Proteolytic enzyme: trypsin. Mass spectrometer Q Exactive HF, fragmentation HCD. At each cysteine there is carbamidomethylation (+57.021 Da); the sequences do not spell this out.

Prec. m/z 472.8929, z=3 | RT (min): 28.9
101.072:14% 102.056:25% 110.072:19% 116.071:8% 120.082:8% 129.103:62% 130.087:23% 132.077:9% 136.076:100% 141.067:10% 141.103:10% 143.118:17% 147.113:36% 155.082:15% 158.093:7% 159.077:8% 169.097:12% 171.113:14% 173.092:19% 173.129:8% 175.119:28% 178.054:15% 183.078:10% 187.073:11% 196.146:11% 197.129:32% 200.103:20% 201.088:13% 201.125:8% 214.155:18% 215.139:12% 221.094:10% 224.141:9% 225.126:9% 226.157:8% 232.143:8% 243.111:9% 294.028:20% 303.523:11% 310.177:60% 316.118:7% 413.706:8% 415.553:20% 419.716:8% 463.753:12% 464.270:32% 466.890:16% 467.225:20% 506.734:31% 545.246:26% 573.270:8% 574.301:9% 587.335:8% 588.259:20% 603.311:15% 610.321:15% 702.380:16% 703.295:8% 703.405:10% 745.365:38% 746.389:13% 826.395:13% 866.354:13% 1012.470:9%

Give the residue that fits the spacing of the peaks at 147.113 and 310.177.
Subtraction gives 163.064, which matches the residue mass of tyrosine (Y) (163.063).

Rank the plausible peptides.
QLYGESEGKDYK 0.99

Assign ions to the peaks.
147.113 = y_1, 310.177 = y_2, 610.321 = y_5, 826.395 = y_7, 413.706 = y_7^2, 1012.470 = y_9, 506.734 = y_9^2, 129.103 = y_1-18, 130.087 = y_1-17, 224.141 = b_2-18, 225.126 = b_2-17, 573.270 = b_5-18, 545.246 = b_10-18^2, 101.072 = a_1, 214.155 = a_2, 466.890 = p-18^3, 102.056 = imm(E), 136.076 = imm(Y), 467.225 = p-18^3 isotope

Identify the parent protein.
Glucose-6-phosphate isomerase (pgi, A0A3D9JRC1, Cohnella phaseoli), residues 287 to 298 (not unique: other genes encoding it, 1).